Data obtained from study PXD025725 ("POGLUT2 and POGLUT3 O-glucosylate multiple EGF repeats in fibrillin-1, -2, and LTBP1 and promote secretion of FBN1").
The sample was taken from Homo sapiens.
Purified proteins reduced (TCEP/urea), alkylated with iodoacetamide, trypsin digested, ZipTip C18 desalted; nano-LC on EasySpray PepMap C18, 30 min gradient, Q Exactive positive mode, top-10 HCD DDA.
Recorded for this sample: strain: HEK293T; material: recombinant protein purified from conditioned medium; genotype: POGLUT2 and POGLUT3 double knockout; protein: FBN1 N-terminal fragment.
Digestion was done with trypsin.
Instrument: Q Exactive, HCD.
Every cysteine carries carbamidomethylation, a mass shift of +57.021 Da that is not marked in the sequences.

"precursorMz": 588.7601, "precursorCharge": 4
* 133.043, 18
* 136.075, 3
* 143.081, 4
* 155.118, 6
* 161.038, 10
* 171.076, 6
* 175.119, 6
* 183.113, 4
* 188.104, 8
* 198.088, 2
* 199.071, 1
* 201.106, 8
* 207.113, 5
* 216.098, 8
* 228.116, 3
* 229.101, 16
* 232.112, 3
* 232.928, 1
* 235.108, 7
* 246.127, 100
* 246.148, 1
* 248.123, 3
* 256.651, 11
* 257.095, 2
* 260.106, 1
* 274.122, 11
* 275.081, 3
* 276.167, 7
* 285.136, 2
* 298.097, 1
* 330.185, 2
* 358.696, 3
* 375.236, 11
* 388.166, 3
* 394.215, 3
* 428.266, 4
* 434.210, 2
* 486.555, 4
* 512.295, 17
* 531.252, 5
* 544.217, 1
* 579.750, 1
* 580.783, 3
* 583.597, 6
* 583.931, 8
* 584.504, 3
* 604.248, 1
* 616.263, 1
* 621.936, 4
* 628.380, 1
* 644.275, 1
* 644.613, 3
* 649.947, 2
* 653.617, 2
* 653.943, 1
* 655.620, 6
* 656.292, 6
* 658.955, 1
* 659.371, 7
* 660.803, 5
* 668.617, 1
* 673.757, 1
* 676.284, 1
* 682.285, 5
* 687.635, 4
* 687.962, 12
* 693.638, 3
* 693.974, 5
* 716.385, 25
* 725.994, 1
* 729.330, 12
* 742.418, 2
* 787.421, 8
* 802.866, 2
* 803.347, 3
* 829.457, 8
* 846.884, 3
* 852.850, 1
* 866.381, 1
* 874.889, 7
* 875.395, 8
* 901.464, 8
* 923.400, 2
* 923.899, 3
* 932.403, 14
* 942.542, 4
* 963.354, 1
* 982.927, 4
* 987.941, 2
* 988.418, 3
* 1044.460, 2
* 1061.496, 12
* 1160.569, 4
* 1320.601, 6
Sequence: CINTDGSFHCVCNAGFHVTR, probability 99%
Chemical formula: C97H146N32O31S3 | Calculated monoisotopic mass: 2350.9994 Da | Intensity explained: 72% | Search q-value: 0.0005 | Source protein: Fibrillin-1 (FBN1, P35555) | Protein positions: 546-565 | Organism: Homo sapiens | Neutral mass: 2351.011 Da | Order taken from the database: C1-I2, G6-S7
Matched peaks:
mz,ion
133.043,a1
175.119,y1
188.104,NT-28 internal
198.088,NT-18 internal
207.113,SF-28 internal
216.098,NT internal
232.112,CV-28 internal
235.108,SF internal
246.127,a2
256.651,y4(2+)
260.106,CV internal
274.122,b2
275.081,CN internal
276.167,y2
285.136,FH internal
298.097,HC internal
330.185,y5(2+)
358.696,y6(2+)
375.236,y3
388.166,b3
394.215,y7(2+)
486.555,y12(3+)
512.295,y4
531.252,y9(2+)
580.783,y10(2+)
583.597,y15(3+)
583.931,y15(3+) M+1
584.504,parent-17(4+)
621.936,y16(3+)
655.620,y17(3+)
660.803,y11(2+)
693.638,y18(3+)
693.974,y18(3+) M+1
716.385,y6
729.330,y12(2+)
787.421,y7
802.866,y13(2+)
866.381,y15-17(2+)
874.889,y15(2+)
875.395,y15(2+) M+1
901.464,y8
923.400,y16-18(2+)
923.899,y16-17(2+)
932.403,y16(2+)
982.927,y17(2+)
1044.460,y9-17
1061.496,y9
1160.569,y10
1320.601,y11